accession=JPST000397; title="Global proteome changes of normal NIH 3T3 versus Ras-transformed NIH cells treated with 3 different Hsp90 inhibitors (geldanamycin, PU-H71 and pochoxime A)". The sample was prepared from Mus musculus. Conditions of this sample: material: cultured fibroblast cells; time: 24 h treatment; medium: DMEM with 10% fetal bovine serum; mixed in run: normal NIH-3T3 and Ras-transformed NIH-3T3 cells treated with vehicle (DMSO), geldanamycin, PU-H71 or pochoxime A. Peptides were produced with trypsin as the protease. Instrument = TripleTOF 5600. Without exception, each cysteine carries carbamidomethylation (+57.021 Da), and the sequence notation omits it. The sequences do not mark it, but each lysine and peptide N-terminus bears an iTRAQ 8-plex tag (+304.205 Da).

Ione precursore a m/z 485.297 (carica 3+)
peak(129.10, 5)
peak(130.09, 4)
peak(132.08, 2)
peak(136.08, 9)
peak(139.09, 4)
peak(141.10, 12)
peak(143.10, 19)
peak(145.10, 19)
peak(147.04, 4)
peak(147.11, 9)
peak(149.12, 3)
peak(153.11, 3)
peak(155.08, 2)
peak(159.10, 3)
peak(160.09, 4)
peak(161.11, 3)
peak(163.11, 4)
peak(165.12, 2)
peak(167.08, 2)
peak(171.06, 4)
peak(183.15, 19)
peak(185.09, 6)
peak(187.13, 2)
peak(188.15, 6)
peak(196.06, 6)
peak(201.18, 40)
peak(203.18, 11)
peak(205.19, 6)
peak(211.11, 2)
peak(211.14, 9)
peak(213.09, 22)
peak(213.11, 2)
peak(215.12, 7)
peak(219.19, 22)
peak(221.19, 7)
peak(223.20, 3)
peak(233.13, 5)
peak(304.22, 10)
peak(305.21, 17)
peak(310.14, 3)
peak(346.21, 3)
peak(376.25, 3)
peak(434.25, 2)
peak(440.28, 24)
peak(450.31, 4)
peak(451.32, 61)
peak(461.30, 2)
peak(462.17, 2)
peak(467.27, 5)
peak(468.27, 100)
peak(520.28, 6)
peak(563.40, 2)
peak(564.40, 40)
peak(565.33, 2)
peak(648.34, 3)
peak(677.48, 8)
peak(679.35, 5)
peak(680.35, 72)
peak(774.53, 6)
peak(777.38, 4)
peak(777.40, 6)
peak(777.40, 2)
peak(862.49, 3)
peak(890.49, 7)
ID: YPDPLIK
Probability correct: 99%
Modified residues: only the fixed ones; Calculated mass: 1452.8802 Da; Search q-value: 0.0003; Observed mass: 1452.869 Da; Residues whose order the peaks leave open: P2-D3
Peaks accounted for: immonium Y at 136.08, internal PL-CO at 183.15, internal PD-CO at 185.09, internal PL at 211.14, internal PD at 213.09, whole tag at 305.21, internal PDP at 310.14, a1 at 440.28, y1 at 451.32, b1 at 468.27, y2 at 564.40, y3 at 677.48, b3 at 680.35, y4 at 774.53, b4 at 777.40, a5 at 862.49, b5 at 890.49